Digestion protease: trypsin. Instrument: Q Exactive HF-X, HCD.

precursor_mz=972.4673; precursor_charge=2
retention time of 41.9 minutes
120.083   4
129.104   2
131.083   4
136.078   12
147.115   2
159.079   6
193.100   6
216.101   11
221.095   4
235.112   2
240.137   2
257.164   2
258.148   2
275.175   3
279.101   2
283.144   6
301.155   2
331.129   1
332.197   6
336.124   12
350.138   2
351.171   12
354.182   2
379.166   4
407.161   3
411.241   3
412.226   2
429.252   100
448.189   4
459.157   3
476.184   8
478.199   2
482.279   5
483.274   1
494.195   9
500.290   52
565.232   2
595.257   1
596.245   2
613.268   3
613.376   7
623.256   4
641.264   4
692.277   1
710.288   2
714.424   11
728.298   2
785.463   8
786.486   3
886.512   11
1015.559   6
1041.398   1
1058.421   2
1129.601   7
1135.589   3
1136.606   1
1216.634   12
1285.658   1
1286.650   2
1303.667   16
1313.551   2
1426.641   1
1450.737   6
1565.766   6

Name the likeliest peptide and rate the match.
SAGYDFSSNETATIAPGQK - confident

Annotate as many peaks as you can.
[(120.083, "Imm-F"), (129.104, "y1-H2O"), (131.083, "a2"), (136.078, "Imm-Y"), (147.115, "y1"), (159.079, "b2"), (193.100, "int. GY-CO"), (216.101, "b3"), (221.095, "int. GY"), (235.112, "int. FS"), (257.164, "y2-H2O"), (258.148, "y2-NH3"), (275.175, "y2"), (279.101, "int. YD"), (283.144, "int. PGQ"), (331.129, "int. SNE"), (332.197, "y3"), (336.124, "int. GYD"), (350.138, "int. DFS"), (351.171, "a4"), (354.182, "int. APGQ"), (379.166, "b4"), (407.161, "int. AGYD"), (411.241, "y4-H2O"), (412.226, "y4-NH3"), (429.252, "y4"), (476.184, "b5-H2O"), (494.195, "b5"), (500.290, "y5"), (613.268, "a6"), (613.376, "y6"), (623.256, "b6-H2O"), (641.264, "b6"), (710.288, "b7-H2O"), (714.424, "y7"), (728.298, "b7"), (785.463, "y8"), (886.512, "y9"), (1015.559, "y10"), (1041.398, "b10-NH3"), (1058.421, "b10"), (1129.601, "y11"), (1216.634, "y12"), (1285.658, "y13-H2O"), (1286.650, "y13-NH3"), (1303.667, "y13"), (1313.551, "b13-H2O"), (1426.641, "b14-H2O"), (1450.737, "y14"), (1565.766, "y15")]

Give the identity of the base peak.
The ion observed at m/z 429.252 is y4. It represents the last 4 residues (PGQK), charge 1+.

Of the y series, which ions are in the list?
y1, y2, y3, y4, y5, y6, y7, y8, y9, y10, y11, y12, y13, y14 and y15.